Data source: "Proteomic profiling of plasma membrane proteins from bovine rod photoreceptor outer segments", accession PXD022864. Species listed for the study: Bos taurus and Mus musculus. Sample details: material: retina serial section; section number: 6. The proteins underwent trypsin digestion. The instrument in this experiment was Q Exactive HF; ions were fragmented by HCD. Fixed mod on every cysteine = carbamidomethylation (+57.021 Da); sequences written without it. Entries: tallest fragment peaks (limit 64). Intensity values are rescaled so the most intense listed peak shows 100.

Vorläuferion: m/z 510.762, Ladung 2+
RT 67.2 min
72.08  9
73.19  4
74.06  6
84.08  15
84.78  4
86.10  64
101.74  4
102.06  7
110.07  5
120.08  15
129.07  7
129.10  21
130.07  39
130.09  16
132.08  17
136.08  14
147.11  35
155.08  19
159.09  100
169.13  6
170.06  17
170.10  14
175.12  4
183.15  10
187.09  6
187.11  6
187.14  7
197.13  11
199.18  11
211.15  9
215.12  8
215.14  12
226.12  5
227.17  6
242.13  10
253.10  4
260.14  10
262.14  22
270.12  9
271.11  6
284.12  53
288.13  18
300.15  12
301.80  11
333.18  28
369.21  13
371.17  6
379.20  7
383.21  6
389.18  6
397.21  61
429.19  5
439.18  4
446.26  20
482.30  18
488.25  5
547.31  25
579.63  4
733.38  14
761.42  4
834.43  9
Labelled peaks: 147.11 [y1 +K] | 262.14 [y2 +D] | 333.18 [y3 +A] | 446.26 [y4 +I] | 547.31 [y5 +T] | 733.38 [y6 +W] | 834.43 [y7 +T] | 288.13 [b2 +WT] | 129.10 [y1-H2O] | 130.09 [y1-NH3] | 215.12 [y4-NH3++] | 270.12 [b2-H2O] | 260.14 [a2] | 187.14 [TI-CO internal] | 197.13 [TI-H2O internal] | 215.14 [TI internal] | 300.15 [IAD internal] | 74.06 [T immonium] | 84.08 [K-NH3 immonium] | 86.10 [L/I immonium] | 159.09 [W immonium]
Candidate peptides:
  WTWTIADK - 0.99
Mods: none
Formula: C49H69N11O13
Explained intensity: 50%
Bonds covered: 7 of 7
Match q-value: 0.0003
Protein: Very long chain fatty acid elongase 4 (Elovl4, Q9EQC4)
Location: 28-35
Protein's organism: Mus musculus
Neutral mass: 1019.509 Da
Order not shown by the fragments: none